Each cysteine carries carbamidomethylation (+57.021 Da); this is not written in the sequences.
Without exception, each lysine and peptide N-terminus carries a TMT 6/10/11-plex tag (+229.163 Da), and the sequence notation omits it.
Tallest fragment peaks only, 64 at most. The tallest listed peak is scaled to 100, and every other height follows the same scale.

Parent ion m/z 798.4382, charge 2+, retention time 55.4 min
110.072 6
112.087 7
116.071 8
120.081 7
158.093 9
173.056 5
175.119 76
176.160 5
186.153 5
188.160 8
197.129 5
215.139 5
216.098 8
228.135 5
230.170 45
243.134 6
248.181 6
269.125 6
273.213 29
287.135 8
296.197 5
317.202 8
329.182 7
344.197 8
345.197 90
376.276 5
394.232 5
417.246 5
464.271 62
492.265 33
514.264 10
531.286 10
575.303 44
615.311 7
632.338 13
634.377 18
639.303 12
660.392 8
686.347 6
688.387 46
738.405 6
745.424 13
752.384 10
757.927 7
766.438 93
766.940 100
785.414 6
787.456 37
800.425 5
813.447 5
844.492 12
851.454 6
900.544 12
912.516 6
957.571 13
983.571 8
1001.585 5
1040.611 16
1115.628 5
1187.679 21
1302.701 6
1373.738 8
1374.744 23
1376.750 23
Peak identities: y1 175.12, y3 417.25, y4 531.29, y5 632.34, y6 745.42, y7 844.49, y8 957.57, b1 345.20, b2 492.27, b3 639.30, b4 752.38, b5 851.45, y1-NH3 158.09, y2-NH3 287.14, y4-NH3 514.26, y5-NH3 615.31, y9-CH4SO 1040.61, y10-CH4SO 1187.68, b3-CH4SO 575.30, b4-CH4SO 688.39, b5-CH4SO 787.46, b6-CH4SO 900.54, b7-CH4SO 1001.59, b8-CH4SO 1115.63, a1 317.20, a2 464.27, precursor-CH4SO++ 766.44, LTN internal 329.18, immonium R-NH3 112.09, immonium F 120.08, cleaved tag 230.17, precursor-CH4SO++ M+1 766.94
Candidates: {"DFM(+15.99)IVLTNLER": "99%"}
Calculated monoisotopic mass: 1594.8592 Da; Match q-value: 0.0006; Taxon: Mus musculus; Neutral mass: 1594.862 Da; Order not fixed by the main ion series: L9-E10

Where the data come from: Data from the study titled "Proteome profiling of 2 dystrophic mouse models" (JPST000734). The sample under study is from Mus musculus. Sample details: strain: C57BL/6 background; material: tibialis anterior muscle; health: mixed: healthy and Duchenne muscular dystrophy models; time: 80 weeks of age; multiplexed genotypes: wild type, mdx, mdx52 (3 mice each); fraction: IEF fraction 34. The protein sample was treated with trypsin for digestion. Fragmentation was carried out by HCD, with Q Exactive as the instrument.